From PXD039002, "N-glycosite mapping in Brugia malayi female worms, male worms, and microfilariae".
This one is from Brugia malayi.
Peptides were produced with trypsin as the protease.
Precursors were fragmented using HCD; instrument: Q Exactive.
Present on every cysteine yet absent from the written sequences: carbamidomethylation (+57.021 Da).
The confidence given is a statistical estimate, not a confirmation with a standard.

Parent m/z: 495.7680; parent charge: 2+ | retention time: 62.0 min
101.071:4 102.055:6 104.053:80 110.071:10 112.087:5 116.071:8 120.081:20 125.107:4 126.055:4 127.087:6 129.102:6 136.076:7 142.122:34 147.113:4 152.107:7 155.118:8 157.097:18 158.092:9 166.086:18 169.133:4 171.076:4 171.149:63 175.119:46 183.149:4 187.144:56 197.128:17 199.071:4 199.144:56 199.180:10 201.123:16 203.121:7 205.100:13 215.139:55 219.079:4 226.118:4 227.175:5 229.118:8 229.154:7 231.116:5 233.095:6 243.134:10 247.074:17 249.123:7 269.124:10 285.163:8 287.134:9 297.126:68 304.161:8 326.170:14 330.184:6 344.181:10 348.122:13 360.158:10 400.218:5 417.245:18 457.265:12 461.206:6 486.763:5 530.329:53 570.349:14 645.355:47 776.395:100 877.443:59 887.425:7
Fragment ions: y1 +R = 175.119 | y2 +E = 304.161 | y3 +I = 417.245 | y4 +I = 530.329 | y5 +D = 645.355 | y6 +M = 776.395 | y7 +T = 877.443 | b2 +IT = 215.139 | b4 +MD = 461.206 | y1-NH3 = 158.092 | y2-NH3 = 287.134 | y3-NH3 = 400.218 | b2-H2O = 197.128 | a2 = 187.144 | parent-H2O++ = 486.763 | int II-CO = 199.180 | int DI-CO = 201.123 | int TM-CO = 205.100 | int MD-CO = 219.079 | int II = 227.175 | int DI = 229.118 | int TM = 233.095 | int IE = 243.134 | int MD = 247.074 | int TMD = 348.122 | int MDI = 360.158 | imm E = 102.055 | imm M = 104.053 | imm R-NH3 = 112.087
Possible sequences:
#1 ITMDIIER - 99%
Modified residues: none
Calculated monoisotopic mass: 989.5216 Da
Precursor error: -0.1 ppm
Bond coverage: 7 of 7
Protein: Bm5991 (Bm5991, A0A0H5S752)
Location: 60-67
Taxon: Brugia malayi
Neutral mass: 989.521 Da